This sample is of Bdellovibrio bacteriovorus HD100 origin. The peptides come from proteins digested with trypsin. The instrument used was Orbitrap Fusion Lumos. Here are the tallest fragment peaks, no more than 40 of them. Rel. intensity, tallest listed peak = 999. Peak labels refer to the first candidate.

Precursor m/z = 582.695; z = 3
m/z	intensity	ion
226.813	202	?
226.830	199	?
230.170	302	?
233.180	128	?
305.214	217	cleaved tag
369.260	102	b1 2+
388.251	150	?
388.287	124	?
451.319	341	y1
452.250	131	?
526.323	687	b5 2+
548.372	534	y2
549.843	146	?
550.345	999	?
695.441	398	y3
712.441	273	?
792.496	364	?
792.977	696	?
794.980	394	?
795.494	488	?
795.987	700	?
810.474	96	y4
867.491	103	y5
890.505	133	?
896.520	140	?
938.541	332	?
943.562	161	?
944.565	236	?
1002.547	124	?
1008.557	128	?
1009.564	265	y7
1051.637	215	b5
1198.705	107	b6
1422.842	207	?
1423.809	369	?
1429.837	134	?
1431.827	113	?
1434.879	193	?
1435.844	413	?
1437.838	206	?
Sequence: [+304.2071]-K[+304.2071]AAGDFPK[+304.2071]
P(correct): 99%
Also possible: none
Mods: a TMTpro tag on the N-terminus, a TMTpro tag on K1 and a TMTpro tag on K8
Formula: C62[13C]21H135N13[15N]6O20
Calculated mass: 1745.0657 Da
Intensity explained: 27%
Bond coverage: 6 of 7
Protein: Probable O-linked GlcNAc transferase (Bd3840, Q6MGT2)
Position in protein: 335-342
Protein's organism: Bdellovibrio bacteriovorus
Neutral mass: 1745.063 Da
Residues the ladder does not order: none